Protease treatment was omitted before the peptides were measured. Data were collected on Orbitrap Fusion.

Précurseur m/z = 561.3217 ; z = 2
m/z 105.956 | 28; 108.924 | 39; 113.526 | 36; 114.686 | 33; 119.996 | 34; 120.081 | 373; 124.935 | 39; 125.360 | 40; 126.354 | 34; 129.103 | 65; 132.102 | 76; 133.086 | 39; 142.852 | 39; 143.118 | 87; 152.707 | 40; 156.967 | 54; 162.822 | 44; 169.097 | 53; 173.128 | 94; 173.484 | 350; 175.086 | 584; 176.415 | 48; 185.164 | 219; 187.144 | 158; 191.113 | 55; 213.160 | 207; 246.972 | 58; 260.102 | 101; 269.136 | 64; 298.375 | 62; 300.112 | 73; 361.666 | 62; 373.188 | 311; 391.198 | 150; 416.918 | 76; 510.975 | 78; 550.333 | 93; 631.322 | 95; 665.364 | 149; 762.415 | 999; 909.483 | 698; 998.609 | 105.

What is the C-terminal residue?
L/I = leucine or isoleucine.

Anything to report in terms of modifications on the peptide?
None.

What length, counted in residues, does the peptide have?
Residues: 9.

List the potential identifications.
- VLFPDRYVL | 99%

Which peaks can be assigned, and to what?
imm(F) 120.081
y1+ 132.102
a2+ 185.164
b2+ 213.160
y4+ 550.333
int(PDRYV) 631.322
y5+ 665.364
y6+ 762.415
y7+ 909.483

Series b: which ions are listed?
b2.

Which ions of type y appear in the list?
y1, y4, y5, y6 and y7.